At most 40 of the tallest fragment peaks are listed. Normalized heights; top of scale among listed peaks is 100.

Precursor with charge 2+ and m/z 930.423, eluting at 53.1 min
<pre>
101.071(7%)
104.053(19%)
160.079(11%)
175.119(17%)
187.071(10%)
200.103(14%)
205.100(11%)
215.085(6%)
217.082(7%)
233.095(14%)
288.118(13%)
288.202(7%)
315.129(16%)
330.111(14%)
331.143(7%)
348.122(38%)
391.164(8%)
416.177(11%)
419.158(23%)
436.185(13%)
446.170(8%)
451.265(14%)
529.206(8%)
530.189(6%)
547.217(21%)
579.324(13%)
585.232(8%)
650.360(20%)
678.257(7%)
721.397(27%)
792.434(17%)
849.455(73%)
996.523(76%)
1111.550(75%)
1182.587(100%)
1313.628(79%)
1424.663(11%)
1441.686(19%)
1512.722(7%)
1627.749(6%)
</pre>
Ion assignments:
ion	m/z
y(11)	1182.587
y(12)	1313.628
y(9)	996.523
y(10)	1111.550
y(8)	849.455
b(3)	348.122
y(6)	721.397
b(4)	419.158
b(5)	547.217
y(5)	650.360
y(13)	1441.686
Imm-M	104.053
y(7)	792.434
y(1)	175.119
internal DAQ	315.129
internal AQ	200.103
b(3)-H2O	330.111
b(2)	233.095
y(3)	451.265
y(4)	579.324
internal TDA	288.118
y(13)-NH3	1424.663
internal TDAQ	416.177
a(2)	205.100
internal DA	187.071
a(4)	391.164
b(5)-H2O	529.206
internal DAQM	446.170
Imm-Q	101.071
b(6)	678.257
y(2)	288.202
y(14)	1512.722
internal TD	217.082
internal AQM	331.143
b(5)-NH3	530.189
b(2)-H2O	215.085
y(15)	1627.749
Suggested sequence: MTDAQMADFGAAAQYLR (very strong)
Bond coverage: 15 of 16
Organism: Homo sapiens
Precursor neutral mass: 1858.831 Da

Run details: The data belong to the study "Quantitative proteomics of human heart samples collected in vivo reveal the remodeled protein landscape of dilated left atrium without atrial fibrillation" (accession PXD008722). The biological material was derived from Homo sapiens. Experimental condition: material: right atrium biopsy; clinical group: mitral valve regurgitation; fraction: 11. Proteins were subjected to digestion with trypsin. MS/MS on Q Exactive, fragmentation by HCD.